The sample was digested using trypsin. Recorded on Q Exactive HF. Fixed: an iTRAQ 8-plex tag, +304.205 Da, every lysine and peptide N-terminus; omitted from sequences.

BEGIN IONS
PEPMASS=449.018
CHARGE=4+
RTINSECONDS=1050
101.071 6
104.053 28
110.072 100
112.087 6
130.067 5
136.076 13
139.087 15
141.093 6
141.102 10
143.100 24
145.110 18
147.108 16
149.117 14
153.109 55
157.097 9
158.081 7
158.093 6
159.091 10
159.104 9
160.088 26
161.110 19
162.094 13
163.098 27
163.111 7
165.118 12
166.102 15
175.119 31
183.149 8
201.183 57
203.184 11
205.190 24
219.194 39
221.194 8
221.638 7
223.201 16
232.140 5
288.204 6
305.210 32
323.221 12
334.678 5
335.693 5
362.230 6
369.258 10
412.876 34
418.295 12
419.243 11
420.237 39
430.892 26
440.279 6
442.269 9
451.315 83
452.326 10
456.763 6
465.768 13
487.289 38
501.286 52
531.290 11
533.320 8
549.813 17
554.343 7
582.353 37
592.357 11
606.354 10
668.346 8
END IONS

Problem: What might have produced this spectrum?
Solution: DLRPGSAPLMK
Estimated probability: 99%

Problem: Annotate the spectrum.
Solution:
- 451.315: y1
- 501.286: b7++
- 420.237: b1
- 582.353: y2
- 305.210: tag ion
- 104.053: M immonium
- 549.813: b8++
- 465.768: b6++
- 606.354: b9++
- 533.320: b2
- 112.087: R-NH3 immonium
- 456.763: b6-H2O++

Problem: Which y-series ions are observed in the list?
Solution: y1 and y2.

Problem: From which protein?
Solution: Hemoglobin embryonic subunit alpha-like (A0A3Q1FFI1), residues 50 to 60; the same sequence is also encoded elsewhere (other genes: 1).

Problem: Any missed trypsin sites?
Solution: None.

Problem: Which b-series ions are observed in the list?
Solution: b1, b2, b6, b7, b8 and b9.